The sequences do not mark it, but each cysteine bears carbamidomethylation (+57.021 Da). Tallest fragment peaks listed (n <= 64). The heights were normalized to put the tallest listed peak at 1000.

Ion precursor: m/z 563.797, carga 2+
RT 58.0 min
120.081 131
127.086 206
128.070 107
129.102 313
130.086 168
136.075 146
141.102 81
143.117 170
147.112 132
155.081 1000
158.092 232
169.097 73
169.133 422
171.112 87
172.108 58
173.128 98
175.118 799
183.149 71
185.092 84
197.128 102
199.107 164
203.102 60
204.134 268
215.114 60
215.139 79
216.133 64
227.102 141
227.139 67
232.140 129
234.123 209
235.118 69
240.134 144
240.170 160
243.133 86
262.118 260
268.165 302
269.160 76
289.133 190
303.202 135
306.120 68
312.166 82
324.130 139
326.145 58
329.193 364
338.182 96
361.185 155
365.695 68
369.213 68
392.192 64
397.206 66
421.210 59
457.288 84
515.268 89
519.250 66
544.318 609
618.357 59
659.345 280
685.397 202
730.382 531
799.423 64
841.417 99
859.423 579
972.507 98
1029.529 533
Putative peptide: PGLEADSKPGR
Probability: 0.99
Theoretical neutral mass: 1125.5778 Da; Share of listed intensity explained: 60%; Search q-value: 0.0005; Measured neutral mass: 1125.579 Da; Cleavage: one end was not made by the enzyme; Residues the ladder does not order: none
Interpreted peaks:
- b2, 155.08
- y1, 175.12
- y5, 544.32
- y8, 859.42
- y10, 1029.53
- y7, 730.38
- y3, 329.19
- b3, 268.17
- y6, 659.35
- y1-NH3, 158.09
- a2, 127.09
- internal-GL-CO, 143.12
- a3, 240.17
- y2, 232.14
- y8-H2O, 841.42
- y9, 972.51
- y10^2+, 515.27
- internal-GL, 171.11
- internal-LE, 243.13
- y4, 457.29
- y3-NH3, 312.17
- internal-LE-CO, 215.14
- y7^2+, 365.70
- a4, 369.21
- b4, 397.21
- internal-SK, 216.13
- y2-NH3, 215.11
- y8-H2O^2+, 421.21

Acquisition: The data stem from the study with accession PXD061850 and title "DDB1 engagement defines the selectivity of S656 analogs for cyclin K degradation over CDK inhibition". The sample was obtained from Homo sapiens. Protein cleavage by trypsin. Instrument: Q Exactive HF, HCD.